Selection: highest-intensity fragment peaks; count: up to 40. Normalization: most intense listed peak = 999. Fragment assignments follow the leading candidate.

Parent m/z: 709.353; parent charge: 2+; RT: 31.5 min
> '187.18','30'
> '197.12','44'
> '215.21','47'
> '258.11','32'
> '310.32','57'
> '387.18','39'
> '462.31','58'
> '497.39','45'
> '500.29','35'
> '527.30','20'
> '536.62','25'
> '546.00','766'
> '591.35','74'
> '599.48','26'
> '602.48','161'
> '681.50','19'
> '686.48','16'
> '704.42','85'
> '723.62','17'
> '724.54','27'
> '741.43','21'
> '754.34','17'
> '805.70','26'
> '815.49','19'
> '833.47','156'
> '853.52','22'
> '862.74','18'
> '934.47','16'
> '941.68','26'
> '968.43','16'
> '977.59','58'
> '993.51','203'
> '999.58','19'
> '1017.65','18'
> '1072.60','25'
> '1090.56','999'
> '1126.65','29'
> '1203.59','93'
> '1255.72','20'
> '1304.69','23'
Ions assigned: 187.18: a2, 197.12: b2-H2O, 215.21: b2, 310.32: b3-H2O, 387.18: y3-H2O, 462.31: y4, 497.39: y8++, 546.00: y9++, 591.35: y5, 602.48: y10++, 704.42: y6, 815.49: y7-H2O, 833.47: y7, 993.51: y8, 1072.60: y9-H2O, 1090.56: y9, 1203.59: y10, 1304.69: y11
ID: LTLPC[Carbamidomethyl]EIEGTER
Chance of being right: 99%
Modifications: carbamidomethylation on C5
Matched intensity: 85%
Bond coverage: 8 of 11
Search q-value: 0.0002
Measured neutral mass: 1416.691 Da

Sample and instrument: Conditions of this sample: run type: fraction series; organism: Candidatus Nanohaloarchaeum antarcticus with Halorubrum lacusprofundi (enrichment co-culture); material: cells (whole cell protein extract); extract: SDS-PAGE gel slice, in-gel trypsin digest; fraction: gel slice 52-95 kDa. Digestion of the proteins employed trypsin. Which instrument? Orbitrap Fusion Lumos. Fragment tolerance: 0.5 m/z.